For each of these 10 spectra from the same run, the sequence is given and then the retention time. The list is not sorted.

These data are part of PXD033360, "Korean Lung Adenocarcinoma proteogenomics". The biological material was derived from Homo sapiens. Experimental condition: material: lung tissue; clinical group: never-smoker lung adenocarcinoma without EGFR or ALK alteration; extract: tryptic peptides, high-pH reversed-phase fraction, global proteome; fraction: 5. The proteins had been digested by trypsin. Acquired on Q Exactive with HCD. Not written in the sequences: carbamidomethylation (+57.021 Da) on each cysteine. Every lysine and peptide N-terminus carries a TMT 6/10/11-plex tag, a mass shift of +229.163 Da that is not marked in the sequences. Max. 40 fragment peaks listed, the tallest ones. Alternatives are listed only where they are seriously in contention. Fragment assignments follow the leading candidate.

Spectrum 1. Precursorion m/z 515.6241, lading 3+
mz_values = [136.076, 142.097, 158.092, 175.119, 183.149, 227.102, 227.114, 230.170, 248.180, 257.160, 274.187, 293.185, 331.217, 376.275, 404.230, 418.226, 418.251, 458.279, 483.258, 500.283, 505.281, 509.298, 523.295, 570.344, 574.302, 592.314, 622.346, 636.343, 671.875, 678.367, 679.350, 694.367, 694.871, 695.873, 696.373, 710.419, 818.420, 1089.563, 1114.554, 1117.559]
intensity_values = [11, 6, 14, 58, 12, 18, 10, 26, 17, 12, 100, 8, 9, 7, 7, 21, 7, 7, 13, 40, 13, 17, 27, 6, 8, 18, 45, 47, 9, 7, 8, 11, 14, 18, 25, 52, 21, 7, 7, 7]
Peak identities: y2 = 274.187, y1 = 175.119, y6 = 710.419, b10^2 = 636.343, y4 = 500.283, b8^2 = 523.295, tag ion = 230.170, b6^2 = 418.226, b6-NH3 = 818.420, internal PE = 227.102, b4 = 592.314, y1-NH3 = 158.092, y4-NH3 = 483.258, b3 = 505.281, y2-NH3 = 257.160, b1 = 331.217, b4-H2O = 574.302, b5 = 679.350, b2 = 418.251
Potential peptides: {"TSSSSRPLPEVR": "99%"}
Elution time: 78.3 minutes

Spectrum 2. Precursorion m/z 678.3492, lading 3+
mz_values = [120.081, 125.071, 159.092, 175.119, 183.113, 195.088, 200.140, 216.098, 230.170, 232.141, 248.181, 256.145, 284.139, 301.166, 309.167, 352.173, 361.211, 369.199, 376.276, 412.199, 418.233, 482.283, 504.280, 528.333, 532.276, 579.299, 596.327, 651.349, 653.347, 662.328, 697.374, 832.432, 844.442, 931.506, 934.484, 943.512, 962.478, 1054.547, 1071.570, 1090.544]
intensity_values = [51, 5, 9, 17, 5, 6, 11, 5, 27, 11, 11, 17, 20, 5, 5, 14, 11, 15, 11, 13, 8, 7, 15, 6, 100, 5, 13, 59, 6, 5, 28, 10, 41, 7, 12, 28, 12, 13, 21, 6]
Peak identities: b3 = 532.276, imm F = 120.081, y7 = 844.442, y6 = 697.374, y8 = 943.512, tag ion = 230.170, y9 = 1071.570, internal PW = 284.139, y1 = 175.119, internal PW-CO = 256.145, a3 = 504.280, y3 = 369.199, y3-NH3 = 352.173, y5 = 596.327, internal PWQ = 412.199, y9-NH3 = 1054.547, a6 = 934.484, b6 = 962.478, y2 = 232.141, b1 = 361.211, imm W = 159.092, b2 = 418.233, y4 = 482.283, b7 = 1090.544, internal HG = 195.088, y5-NH3 = 579.299, internal TN = 216.098
Potential peptides: {"MGNFPWQVFTNIHGR": "99%"}
Elution time: 162.7 minutes

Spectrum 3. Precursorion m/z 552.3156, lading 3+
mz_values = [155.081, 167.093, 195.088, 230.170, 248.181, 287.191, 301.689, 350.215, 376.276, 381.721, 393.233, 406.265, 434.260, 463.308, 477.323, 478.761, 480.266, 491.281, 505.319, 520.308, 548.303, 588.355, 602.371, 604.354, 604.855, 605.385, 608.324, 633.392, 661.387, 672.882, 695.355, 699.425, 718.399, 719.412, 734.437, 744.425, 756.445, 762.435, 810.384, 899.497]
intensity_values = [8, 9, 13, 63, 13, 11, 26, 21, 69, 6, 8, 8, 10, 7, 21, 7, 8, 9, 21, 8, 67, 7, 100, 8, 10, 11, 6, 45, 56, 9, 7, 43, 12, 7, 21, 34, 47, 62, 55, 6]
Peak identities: y3 = 602.371, y1 = 376.276, b4 = 548.303, tag ion = 230.170, b6 = 762.435, b5 = 661.387, y5 = 756.445, a5 = 633.392, y4 = 699.425, b6-H2O = 744.425, y3^2 = 301.689, y4^2 = 350.215, y2 = 505.319, a6 = 734.437, internal HG = 195.088, b1 = 287.191, b2 = 434.260, b3 = 491.281, internal HG-CO = 167.093, a4 = 520.308, a2 = 406.265, internal GP = 155.081, b8^2 = 478.761, b7 = 899.497
Potential peptides: {"GFGGITHGPPEK": "99%"}
Likely also present: YSQSDLEQTK (3+), giving y2 = 477.323, b2 = 480.266, y3 = 605.385, b3 = 608.324, b4 = 695.355, b5 = 810.384
Elution time: 103.7 minutes

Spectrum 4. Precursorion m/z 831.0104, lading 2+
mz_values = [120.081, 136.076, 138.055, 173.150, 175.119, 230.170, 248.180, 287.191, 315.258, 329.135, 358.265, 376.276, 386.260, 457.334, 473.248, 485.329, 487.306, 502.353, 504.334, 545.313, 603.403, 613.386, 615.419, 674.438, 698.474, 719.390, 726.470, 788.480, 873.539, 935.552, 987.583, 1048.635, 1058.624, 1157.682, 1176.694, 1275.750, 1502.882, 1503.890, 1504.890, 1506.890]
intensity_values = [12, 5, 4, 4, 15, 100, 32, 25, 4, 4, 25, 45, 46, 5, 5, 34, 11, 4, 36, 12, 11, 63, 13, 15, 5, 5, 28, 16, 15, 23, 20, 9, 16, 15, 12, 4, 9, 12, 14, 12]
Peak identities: tag ion = 230.170, b4 = 613.386, b2 = 386.260, y1 = 376.276, y2 = 504.334, b3 = 485.329, b5 = 726.470, a2 = 358.265, b1 = 287.191, y6 = 935.552, b7 = 987.583, b8 = 1058.624, y5 = 788.480, y4 = 674.438, b6 = 873.539, b9 = 1157.682, imm F = 120.081, y8 = 1176.694, y3 = 603.403, y2-NH3 = 487.306, y7 = 1048.635, a3 = 457.334, a5 = 698.474, y9 = 1275.750
Potential peptides: {"GVVQLFNAVQK": "99%"}
Elution time: 156.7 minutes

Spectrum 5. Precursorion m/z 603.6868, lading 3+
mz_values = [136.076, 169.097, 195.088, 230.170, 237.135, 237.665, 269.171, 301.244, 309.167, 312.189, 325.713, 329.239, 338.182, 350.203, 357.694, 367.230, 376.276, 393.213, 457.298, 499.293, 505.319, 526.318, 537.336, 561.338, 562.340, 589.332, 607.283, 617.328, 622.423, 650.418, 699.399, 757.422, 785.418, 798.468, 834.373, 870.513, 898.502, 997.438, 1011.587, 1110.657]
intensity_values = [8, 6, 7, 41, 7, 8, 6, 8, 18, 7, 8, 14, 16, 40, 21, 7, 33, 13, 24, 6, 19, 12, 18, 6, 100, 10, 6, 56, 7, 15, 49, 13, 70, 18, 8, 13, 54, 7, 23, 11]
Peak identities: y3 = 562.340, b5 = 785.418, b3 = 617.328, b6 = 898.502, y4 = 699.399, tag ion = 230.170, y4^2 = 350.203, y1 = 376.276, b2 = 457.298, b7 = 1011.587, y2 = 505.319, y5 = 798.468, b1 = 329.239, a6 = 870.513, a5 = 757.422, b8 = 1110.657, a3 = 589.332, a1 = 301.244, internal VH = 237.135, internal HG = 195.088, internal PA = 169.097
Potential peptides: {"VQCPALIVHGEK": "99%"}
Elution time: 113.0 minutes

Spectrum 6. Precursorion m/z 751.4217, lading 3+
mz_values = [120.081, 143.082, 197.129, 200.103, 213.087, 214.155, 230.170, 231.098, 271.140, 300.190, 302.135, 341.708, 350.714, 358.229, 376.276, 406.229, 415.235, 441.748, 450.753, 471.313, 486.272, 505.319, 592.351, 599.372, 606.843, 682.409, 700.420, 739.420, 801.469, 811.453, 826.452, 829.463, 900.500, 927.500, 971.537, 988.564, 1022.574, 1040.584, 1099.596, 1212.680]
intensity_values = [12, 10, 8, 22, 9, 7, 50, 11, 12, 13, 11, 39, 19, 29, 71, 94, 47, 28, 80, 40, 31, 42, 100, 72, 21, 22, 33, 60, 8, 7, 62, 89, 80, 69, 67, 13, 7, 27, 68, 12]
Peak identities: y3 = 592.351, b5 = 829.463, b6 = 900.500, b3 = 599.372, y1 = 376.276, y6 = 927.500, b8 = 1099.596, b7 = 971.537, y5 = 826.452, y4 = 739.420, tag ion = 230.170, y2 = 505.319, b2 = 471.313, b4 = 700.420, b1 = 358.229, y7 = 1040.584, internal AQ = 200.103, b4-H2O = 682.409, imm F = 120.081, b9 = 1212.680, internal AAQ = 271.140, internal TE = 231.098, internal TEA = 302.135, internal AA = 143.082, internal TE-H2O = 213.087, a5 = 801.469, y7-H2O = 1022.574, b5-H2O = 811.453
Potential peptides: {"QIQTEAAQLLTSFSEK": "99%"}
Elution time: 170.7 minutes

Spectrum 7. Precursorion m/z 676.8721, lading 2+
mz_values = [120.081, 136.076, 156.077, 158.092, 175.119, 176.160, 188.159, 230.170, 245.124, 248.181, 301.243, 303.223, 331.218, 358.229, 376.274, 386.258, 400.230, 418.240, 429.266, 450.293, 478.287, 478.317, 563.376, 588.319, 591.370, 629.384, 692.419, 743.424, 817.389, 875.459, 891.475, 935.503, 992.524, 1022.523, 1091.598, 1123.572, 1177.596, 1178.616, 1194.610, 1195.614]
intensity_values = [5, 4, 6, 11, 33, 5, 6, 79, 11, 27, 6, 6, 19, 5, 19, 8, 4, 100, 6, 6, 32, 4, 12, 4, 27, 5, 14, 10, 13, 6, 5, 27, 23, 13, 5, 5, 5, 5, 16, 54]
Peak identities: y4 = 418.240, tag ion = 230.170, y1 = 175.119, b2 = 478.287, b6 = 935.503, b3 = 591.370, b7 = 992.524, b1 = 331.218, b4 = 692.419, y9 = 1022.523, a3 = 563.376, y1-NH3 = 158.092, y2-NH3 = 245.124, a1 = 303.223, y8 = 875.459, a2 = 450.293, b9 = 1178.616, b8 = 1091.598, imm F = 120.081, y4-H2O = 400.230
Potential peptides: {"TFLTQDGVSR": "99%"}
Elution time: 118.2 minutes

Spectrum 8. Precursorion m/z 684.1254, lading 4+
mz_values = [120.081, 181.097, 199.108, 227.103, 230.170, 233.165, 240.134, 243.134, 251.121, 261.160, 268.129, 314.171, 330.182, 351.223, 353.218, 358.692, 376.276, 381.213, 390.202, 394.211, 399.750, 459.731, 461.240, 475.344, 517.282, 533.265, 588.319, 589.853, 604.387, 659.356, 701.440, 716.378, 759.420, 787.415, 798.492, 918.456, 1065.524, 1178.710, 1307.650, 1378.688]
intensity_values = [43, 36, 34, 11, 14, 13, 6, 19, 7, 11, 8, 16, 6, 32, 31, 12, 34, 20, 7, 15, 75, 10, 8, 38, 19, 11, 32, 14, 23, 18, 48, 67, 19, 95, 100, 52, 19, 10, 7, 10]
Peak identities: y5 = 798.492, b7 = 787.415, y5^2 = 399.750, b6 = 716.378, b8 = 918.456, y4 = 701.440, imm F = 120.081, y2 = 475.344, internal PE-CO = 199.108, y1 = 376.276, b4 = 588.319, y4^2 = 351.223, y3 = 604.387, b9 = 1065.524, a7 = 759.420, internal LE = 243.134, b3 = 517.282, b5 = 659.356, internal LEA = 314.171, tag ion = 230.170, internal FL-CO = 233.165, internal PE = 227.103, internal FL = 261.160, b12 = 1378.688, internal FLEA = 461.240, internal FLE = 390.202, b11 = 1307.650
Potential peptides: {"GTEAAGAMFLEAIPM(ox)SIPPEVK": "90%"}
Elution time: 164.0 minutes

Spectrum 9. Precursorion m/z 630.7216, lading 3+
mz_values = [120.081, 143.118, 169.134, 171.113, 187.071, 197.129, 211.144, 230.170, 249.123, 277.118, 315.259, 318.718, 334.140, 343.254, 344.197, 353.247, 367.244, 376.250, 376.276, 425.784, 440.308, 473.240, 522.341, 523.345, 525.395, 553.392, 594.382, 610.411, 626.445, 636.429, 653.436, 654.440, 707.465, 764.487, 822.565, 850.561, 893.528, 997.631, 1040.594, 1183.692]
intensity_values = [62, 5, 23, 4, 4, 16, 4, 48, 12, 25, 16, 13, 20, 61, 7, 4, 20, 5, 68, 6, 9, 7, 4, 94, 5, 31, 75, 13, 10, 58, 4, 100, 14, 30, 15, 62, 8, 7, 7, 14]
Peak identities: b4 = 654.440, y2 = 523.345, y3 = 594.382, y1 = 376.276, imm F = 120.081, b6 = 850.561, b1 = 343.254, b4-H2O = 636.429, tag ion = 230.170, b3 = 553.392, y5 = 764.487, internal FE = 277.118, internal PV-CO = 169.134, internal FEG = 334.140, internal PV = 197.129, a1 = 315.259, a6 = 822.565, y4 = 707.465, b9 = 1183.692, internal FE-CO = 249.123, a4 = 626.445, b2 = 440.308, y6 = 893.528, internal PVFE = 473.240, y7 = 1040.594, b7 = 997.631, internal PVF = 344.197, a3 = 525.395, internal GL-CO = 143.118, internal EG = 187.071, internal GL = 171.113, internal PL = 211.144
Potential peptides: {"LPLTPVFEGLAFK": "99%"}
Elution time: 177.1 minutes

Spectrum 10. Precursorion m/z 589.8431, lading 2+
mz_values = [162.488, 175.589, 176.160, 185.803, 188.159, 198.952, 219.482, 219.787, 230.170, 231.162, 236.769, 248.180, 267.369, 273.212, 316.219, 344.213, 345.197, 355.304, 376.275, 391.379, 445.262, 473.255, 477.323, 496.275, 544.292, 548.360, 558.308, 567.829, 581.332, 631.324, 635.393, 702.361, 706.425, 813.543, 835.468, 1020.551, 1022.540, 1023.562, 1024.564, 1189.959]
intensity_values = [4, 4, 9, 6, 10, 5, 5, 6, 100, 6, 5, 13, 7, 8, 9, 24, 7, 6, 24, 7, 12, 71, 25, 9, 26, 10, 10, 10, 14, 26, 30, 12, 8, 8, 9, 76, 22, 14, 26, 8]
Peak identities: tag ion = 230.170, b2 = 473.255, y4 = 635.393, b3 = 544.292, b4 = 631.324, y2 = 477.323, y1 = 376.275, b1 = 344.213, precursor-NH3^2 = 581.332, a2 = 445.262, b5 = 702.361, y3 = 548.360, a1 = 316.219, y6 = 835.468, y5 = 706.425
Potential peptides: {"NEASATK": "99%"}
Elution time: 67.6 minutes